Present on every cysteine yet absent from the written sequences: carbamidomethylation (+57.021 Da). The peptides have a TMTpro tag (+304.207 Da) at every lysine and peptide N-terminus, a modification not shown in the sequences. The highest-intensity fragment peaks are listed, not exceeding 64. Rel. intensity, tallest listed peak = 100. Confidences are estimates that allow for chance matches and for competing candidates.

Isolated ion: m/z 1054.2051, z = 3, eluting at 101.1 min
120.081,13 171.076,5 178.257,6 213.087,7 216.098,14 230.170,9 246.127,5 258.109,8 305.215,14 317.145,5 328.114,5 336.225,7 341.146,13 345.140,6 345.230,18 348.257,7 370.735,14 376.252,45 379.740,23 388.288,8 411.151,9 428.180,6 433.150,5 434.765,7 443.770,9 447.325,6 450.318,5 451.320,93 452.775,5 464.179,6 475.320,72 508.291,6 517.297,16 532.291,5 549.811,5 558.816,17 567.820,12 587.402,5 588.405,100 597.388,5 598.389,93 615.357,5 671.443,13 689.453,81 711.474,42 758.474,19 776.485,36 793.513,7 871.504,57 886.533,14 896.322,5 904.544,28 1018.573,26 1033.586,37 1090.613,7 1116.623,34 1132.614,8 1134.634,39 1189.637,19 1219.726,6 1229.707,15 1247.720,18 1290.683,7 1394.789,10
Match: AVLTSQETLFGGSDCTGNFCLFK (firm, 99%)
Molecular formula: C127[13C]14H220N30[15N]4O43S2; Share of listed intensity explained: 79%; Bond coverage: 18 of 22; Protein's organism: Mus musculus
Fragment annotation: 120.081 = imm F, 216.098 = int. SQ, 258.109 = int. QE, 305.215 = intact tag, 317.145 = int. TSQ, 345.140 = int. SQE, 348.257 = a1+, 376.252 = b1+, 433.150 = int. CTGN, 447.325 = a2+, 451.320 = y1+, 475.320 = b2+, 588.405 = b3+, 598.389 = y2+, 671.443 = b4-H2O+, 689.453 = b4+, 711.474 = y3+, 758.474 = b5-H2O+, 776.485 = b5+, 871.504 = y4+, 886.533 = b6-H2O+, 904.544 = b6+, 1018.573 = y5+, 1033.586 = b7+, 1116.623 = b8-H2O+, 1132.614 = y6+, 1134.634 = b8+, 1189.637 = y7+, 1219.726 = a9+, 1229.707 = b9-H2O+, 1247.720 = b9+, 1290.683 = y8+, 1394.789 = b10+

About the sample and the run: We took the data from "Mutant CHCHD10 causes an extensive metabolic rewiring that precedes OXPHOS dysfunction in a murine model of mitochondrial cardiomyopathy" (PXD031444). The biological material was derived from Mus musculus. Experimental condition: material: heart. Digestion of the proteins employed trypsin. The peptide ions were fragmented by HCD; the mass spectrometer was Orbitrap Fusion Lumos.